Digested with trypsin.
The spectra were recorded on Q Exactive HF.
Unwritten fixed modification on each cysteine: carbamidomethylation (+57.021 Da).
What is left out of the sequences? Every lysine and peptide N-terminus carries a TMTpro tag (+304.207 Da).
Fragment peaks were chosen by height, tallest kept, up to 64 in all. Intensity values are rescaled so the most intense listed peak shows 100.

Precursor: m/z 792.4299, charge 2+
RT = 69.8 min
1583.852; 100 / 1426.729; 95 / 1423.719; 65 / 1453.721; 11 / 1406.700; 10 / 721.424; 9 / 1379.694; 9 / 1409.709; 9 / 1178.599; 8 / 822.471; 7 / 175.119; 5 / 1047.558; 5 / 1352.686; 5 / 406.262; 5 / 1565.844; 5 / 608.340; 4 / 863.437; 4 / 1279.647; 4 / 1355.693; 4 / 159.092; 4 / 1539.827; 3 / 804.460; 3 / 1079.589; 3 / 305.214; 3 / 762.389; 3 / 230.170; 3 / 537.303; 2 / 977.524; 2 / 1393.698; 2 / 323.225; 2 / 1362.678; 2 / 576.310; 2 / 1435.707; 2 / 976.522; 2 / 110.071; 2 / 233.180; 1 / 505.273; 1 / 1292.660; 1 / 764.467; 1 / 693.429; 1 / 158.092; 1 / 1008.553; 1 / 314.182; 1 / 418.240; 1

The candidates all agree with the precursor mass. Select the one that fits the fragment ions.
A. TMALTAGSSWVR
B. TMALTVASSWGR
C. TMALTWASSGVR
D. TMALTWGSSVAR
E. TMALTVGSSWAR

TMALTWASSGVR (C).

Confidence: 0.99
Matched peaks: y1 175.119; y4 418.240; y5 505.273; y6 576.310; y7 762.389; y8 863.437; y9 976.522; y10 1047.558; y11 1178.599; b1 406.262; b2 537.303; b3 608.340; b4 721.424; b5 822.471; b6 1008.553; b7 1079.589; y1-NH3 158.092; y3-NH3 314.182; b5-H2O 804.460; b10-H2O 1292.660; a4 693.429; precursor 1583.852; immonium W 159.092; tag ion 305.214